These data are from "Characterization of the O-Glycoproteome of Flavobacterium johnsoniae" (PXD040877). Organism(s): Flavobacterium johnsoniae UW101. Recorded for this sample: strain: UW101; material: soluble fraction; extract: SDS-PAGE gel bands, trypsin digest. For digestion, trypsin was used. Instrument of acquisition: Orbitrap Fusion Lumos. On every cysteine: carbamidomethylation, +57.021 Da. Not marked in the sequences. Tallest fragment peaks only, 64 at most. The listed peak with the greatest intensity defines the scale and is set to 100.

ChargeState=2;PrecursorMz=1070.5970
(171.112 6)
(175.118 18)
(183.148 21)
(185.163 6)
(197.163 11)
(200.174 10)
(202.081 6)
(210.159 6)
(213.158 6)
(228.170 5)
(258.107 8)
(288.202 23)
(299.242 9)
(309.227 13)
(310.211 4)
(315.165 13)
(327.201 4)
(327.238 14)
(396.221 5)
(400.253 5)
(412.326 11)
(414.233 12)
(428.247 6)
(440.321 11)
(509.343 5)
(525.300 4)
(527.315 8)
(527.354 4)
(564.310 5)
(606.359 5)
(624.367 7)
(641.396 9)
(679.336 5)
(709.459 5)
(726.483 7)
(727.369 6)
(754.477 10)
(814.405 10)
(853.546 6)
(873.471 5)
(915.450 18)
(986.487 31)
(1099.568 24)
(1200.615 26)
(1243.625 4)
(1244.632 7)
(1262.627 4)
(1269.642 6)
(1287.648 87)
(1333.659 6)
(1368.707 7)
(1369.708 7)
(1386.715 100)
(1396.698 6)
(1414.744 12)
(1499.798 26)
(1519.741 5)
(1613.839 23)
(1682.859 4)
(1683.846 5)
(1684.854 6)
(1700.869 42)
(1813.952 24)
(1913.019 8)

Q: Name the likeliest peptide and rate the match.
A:
1) KVVLSNIVSTIATSYFELR | confident

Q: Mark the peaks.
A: 175.118 = y1, 288.202 = y2, 564.310 = y4, 727.369 = y5, 814.405 = y6, 915.450 = y7, 986.487 = y8, 1099.568 = y9, 1200.615 = y10, 1287.648 = y11, 1386.715 = y12, 1499.798 = y13, 1613.839 = y14, 1700.869 = y15, 1813.952 = y16, 1913.019 = y17, 228.170 = b2, 327.238 = b3, 440.321 = b4, 527.354 = b5, 641.396 = b6, 754.477 = b7, 853.546 = b8, 1269.642 = y11-H2O, 1368.707 = y12-H2O, 1682.859 = y15-H2O, 1683.846 = y15-NH3, 210.159 = b2-H2O, 309.227 = b3-H2O, 310.211 = b3-NH3, 509.343 = b5-H2O, 624.367 = b6-NH3, 200.174 = a2, 299.242 = a3, 412.326 = a4, 726.483 = a7, 185.163 = int(VL-CO), 202.081 = int(SN), 213.158 = int(VL), 315.165 = int(LSN), 327.201 = int(NIV), 414.233 = int(VLSN), 428.247 = int(LSNI), 1369.708 = y12-H2O isotope, 1684.854 = y15-NH3 isotope
Probably co-isolated: GTSDYVWALQNIDFEVER [z=2] - 679.336 = y5, 1262.627 = y10, 1333.659 = y11, 1519.741 = y12